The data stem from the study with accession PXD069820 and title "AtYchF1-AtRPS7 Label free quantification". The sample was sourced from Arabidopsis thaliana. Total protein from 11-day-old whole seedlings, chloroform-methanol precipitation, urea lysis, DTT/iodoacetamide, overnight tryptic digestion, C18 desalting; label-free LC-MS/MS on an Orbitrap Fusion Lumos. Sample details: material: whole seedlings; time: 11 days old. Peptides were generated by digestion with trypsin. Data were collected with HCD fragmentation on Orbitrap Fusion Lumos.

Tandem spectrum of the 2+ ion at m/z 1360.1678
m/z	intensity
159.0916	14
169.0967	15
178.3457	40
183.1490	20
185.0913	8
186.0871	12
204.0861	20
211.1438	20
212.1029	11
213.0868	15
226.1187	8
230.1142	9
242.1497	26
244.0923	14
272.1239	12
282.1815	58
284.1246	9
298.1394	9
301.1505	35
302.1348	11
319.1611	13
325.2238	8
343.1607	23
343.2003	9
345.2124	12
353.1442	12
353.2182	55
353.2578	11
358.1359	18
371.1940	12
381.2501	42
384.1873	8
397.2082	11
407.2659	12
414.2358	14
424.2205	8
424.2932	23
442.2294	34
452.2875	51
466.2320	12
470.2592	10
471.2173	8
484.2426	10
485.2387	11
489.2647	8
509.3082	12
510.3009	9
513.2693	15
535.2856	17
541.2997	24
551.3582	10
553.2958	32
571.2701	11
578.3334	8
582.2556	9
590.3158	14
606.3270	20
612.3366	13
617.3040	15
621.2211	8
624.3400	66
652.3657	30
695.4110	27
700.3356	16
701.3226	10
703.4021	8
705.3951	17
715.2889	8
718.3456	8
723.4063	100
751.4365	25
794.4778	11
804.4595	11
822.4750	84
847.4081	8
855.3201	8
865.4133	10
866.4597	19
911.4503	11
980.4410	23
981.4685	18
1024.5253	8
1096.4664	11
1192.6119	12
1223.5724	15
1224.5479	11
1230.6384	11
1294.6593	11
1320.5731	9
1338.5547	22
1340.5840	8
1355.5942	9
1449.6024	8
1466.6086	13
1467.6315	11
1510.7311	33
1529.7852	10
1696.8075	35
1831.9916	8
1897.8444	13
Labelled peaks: 319.1611: y3; 1897.8444: y17; 169.0967: b2; 282.1815: b3; 353.2182: b4; 452.2875: b5; 509.3082: b6; 624.3400: b7; 723.4063: b8; 822.4750: b9; 1192.6119: b13; 301.1505: y3-H2O; 302.1348: y3-NH3; 414.2358: y4-H2O; 606.3270: b7-H2O; 705.3951: b8-H2O; 804.4595: b9-H2O; 325.2238: a4; 424.2932: a5; 695.4110: a8; 794.4778: a9; 272.1239: int(VGD); 343.1607: int(AVGD); 343.2003: int(LQT); 358.1359: int(NDQ); 371.1940: int(VGDV); 381.2501: int(PIAV); 471.2173: int(NDQL); 484.2426: int(PDGTI); 485.2387: int(DQLQ); 553.2958: int(PIAVGD); 571.2701: int(PDGTIS)
Assignment: APIAVGDVVPDGTISFFDENDQLQTA
Match probability: 0.90
PTMs: none | Chemical formula: C120H183N29O43 | Monoisotopic mass: 2718.3025 Da | Mass error: +6.8 ppm | Bonds covered: 10 of 25 | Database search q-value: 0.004 | Specificity: one end was not made by the enzyme